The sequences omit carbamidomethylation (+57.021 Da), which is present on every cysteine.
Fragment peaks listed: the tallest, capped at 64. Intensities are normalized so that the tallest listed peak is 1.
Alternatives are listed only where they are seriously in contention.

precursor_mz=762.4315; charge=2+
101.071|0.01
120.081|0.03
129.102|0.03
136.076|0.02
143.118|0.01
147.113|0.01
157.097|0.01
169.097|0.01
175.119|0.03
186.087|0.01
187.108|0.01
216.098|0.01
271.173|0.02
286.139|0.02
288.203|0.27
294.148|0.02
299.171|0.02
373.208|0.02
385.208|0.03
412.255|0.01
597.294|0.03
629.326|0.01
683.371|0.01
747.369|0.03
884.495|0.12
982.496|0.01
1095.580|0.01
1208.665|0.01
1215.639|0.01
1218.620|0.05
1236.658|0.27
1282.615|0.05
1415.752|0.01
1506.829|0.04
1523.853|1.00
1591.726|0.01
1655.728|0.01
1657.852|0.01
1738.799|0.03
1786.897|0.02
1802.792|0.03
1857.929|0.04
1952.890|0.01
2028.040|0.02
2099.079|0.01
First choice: NALLIDVRPEDLR
Confidence: 0.99
Formula: C66H114N20O21
Calculated monoisotopic mass: 1522.8467 Da
Mass error: +1.1 ppm
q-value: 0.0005
Precursor neutral mass: 1522.848 Da
Order taken from the database: N1-A2, I5-D6, V7-R8, P9-D11
Annotation: 175.12 [y1], 186.09 [b2], 288.20 [y2], 299.17 [b3], 412.26 [b4], 629.33 [y5], 884.50 [y7], 982.50 [y8-NH3], 1095.58 [y9-NH3], 1208.67 [y10-NH3], 1236.66 [b11], 1523.85 [parent]

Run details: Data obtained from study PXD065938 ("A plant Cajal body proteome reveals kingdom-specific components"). The sample originates from Nicotiana benthamiana. Sample details: material: leaf nuclear fractions and isolated Cajal bodies; extract: fluorescence-activated sorted nuclei and particles, crosslink reversed; method: label-free, Orbitrap Exploris 480, top20 HCD; pooled peak list. Protease: trypsin. Fragment peaks have been charge-reduced to 1+ wherever their charge could be determined.